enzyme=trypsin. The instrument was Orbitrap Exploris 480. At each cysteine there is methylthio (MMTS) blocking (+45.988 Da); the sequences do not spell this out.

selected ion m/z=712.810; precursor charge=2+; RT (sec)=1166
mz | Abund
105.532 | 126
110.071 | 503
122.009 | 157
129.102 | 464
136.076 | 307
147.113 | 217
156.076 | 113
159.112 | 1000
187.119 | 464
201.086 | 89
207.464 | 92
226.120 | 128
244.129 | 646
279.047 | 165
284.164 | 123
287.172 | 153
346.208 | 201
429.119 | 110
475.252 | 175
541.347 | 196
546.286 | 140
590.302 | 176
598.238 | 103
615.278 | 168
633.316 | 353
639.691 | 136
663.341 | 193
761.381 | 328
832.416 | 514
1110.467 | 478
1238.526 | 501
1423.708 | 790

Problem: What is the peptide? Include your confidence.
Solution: {"SVGACEAQSAEGAAK": "99%"}

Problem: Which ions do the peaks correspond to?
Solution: 159.11 [a_2] | 244.13 [b_3] | 832.42 [y_9] | 1238.53 [y_13] | 1110.47 [y_11] | 129.10 [y_1-H2O] | 633.32 [y_7] | 761.38 [y_8] | 147.11 [y_1] | 346.21 [y_4] | 475.25 [y_5] | 279.05 [internal-CE] | 546.29 [y_6] | 226.12 [b_3-H2O] | 201.09 [internal-EA]

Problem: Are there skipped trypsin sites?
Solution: No missed sites.

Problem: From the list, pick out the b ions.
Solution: b3.